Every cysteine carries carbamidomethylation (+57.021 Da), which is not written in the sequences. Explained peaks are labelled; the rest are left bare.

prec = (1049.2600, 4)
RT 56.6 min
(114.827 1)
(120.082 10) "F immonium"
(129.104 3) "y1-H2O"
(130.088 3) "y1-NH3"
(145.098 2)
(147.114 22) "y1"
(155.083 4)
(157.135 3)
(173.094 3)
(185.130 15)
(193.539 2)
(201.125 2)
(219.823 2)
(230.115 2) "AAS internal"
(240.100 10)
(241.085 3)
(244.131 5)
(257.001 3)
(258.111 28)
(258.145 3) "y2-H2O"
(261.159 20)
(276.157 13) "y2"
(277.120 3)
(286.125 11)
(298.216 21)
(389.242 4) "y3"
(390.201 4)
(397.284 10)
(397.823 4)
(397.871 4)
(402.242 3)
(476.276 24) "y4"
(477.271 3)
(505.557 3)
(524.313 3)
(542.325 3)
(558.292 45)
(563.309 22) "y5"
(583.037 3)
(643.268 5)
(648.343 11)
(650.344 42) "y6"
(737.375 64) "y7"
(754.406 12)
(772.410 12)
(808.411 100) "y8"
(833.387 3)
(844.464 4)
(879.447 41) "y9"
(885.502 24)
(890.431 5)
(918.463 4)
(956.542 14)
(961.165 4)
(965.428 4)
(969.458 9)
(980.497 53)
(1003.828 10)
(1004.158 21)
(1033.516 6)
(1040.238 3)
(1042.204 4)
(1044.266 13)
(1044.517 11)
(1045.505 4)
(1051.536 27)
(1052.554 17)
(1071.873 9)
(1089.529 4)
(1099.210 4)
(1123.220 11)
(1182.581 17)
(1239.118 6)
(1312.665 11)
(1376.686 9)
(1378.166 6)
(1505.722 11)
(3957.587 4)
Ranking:
* MAEREIVRDIKEKLCYVALDFEQEM[+15.9949]AMAASSSSLEK - 50%
* M[+15.9949]AEREIVRDIKEKLCYVALDFEQEMAMAASSSSLEK - 20%
* MAEREIVRDIKEKLCYVALDFEQEMAM[+15.9949]AASSSSLEK - 20%
Too few site-determining ions to place the modification firmly.
Species: Homo sapiens
Observed mass: 4193.011 Da

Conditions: Origin (species): Homo sapiens. Dissociation method: HCD.